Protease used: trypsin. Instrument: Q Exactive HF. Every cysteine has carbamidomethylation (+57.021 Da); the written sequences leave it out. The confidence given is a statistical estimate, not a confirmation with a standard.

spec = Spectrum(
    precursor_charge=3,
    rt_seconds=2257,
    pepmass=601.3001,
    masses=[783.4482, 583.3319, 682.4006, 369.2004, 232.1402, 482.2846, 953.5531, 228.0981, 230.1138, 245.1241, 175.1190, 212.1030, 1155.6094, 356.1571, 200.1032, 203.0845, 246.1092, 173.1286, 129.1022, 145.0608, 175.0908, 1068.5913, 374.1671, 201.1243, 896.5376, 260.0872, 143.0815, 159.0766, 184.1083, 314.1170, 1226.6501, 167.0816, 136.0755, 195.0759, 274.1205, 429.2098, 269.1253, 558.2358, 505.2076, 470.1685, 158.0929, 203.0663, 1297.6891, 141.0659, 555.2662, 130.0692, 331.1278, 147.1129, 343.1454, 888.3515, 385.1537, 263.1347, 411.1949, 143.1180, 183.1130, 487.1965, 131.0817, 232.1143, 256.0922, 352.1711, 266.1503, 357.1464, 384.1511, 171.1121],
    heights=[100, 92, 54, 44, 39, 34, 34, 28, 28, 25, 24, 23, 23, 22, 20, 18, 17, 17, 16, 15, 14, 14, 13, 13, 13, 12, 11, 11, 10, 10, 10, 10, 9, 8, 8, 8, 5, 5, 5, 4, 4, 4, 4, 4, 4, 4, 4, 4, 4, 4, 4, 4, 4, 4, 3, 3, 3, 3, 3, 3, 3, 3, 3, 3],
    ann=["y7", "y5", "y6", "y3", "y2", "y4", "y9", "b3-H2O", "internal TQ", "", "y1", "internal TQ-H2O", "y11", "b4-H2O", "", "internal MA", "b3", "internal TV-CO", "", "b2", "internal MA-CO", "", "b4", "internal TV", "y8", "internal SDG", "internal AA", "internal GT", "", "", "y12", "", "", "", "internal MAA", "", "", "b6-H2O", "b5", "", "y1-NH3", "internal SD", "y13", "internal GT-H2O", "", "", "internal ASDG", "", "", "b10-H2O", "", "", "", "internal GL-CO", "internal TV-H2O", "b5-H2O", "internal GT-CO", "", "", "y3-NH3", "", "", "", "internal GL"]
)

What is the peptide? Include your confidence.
{"SGTQMAASDGLTVTLHGR": "confident"}